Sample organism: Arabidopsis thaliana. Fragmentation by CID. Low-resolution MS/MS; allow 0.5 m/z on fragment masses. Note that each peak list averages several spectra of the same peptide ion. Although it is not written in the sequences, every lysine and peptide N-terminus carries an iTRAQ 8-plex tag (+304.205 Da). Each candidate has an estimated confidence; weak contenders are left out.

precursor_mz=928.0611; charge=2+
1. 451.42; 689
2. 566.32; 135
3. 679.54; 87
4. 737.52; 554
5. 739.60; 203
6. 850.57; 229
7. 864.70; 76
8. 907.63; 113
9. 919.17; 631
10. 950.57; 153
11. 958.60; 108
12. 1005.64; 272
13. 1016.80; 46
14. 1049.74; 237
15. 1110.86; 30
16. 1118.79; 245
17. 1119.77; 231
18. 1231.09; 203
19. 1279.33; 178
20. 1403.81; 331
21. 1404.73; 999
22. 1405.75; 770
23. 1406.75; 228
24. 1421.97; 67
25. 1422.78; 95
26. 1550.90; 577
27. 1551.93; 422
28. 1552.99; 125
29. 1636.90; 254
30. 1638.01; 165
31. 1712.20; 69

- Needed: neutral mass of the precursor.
  1854.108 Da. Working: subtract the proton mass 1.00728 from the m/z, then multiply by 2.

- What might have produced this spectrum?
  FLGDIVVQLDK (confidence 99%)

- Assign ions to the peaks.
  m/z 451.42: y1
m/z 566.32: y2
m/z 679.54: y3
m/z 737.52: b4
m/z 850.57: b5
m/z 919.17: precursor-H2O++
m/z 1005.64: y6
m/z 1118.79: y7
m/z 1403.81: y10
m/z 1404.73: b10
m/z 1405.75: b10 isotope

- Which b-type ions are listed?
  b4, b5 and b10.

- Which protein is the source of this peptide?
  Puromycin-sensitive aminopeptidase (MPA1, Q8H0S9), residues 819 to 829.